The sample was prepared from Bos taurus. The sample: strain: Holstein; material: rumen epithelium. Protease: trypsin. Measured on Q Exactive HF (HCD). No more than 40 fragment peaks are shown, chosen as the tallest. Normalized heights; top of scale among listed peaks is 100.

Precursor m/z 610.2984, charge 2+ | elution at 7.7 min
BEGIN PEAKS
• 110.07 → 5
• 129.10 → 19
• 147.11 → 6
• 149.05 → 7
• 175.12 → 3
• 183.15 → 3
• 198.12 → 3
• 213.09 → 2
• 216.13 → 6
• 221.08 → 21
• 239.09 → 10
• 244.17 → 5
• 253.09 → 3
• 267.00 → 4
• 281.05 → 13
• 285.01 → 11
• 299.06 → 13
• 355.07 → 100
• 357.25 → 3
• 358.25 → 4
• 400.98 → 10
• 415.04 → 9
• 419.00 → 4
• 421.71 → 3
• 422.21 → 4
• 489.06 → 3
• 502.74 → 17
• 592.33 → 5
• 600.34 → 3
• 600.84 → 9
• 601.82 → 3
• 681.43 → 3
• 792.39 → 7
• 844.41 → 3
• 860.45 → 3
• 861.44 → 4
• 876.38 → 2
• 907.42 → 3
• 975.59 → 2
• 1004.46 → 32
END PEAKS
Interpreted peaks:
1004.46	y10
129.10	y1-H2O
502.74	y10 2+
216.13	b2
147.11	y1
244.17	y2
198.12	b2-H2O
907.42	y9
Best candidate: SKPDASSPPSPK and a sodium ion in place of a proton (+21.982 Da), position not fixed by the fragments, uncertain, 40%
Measured neutral mass: 1218.582 Da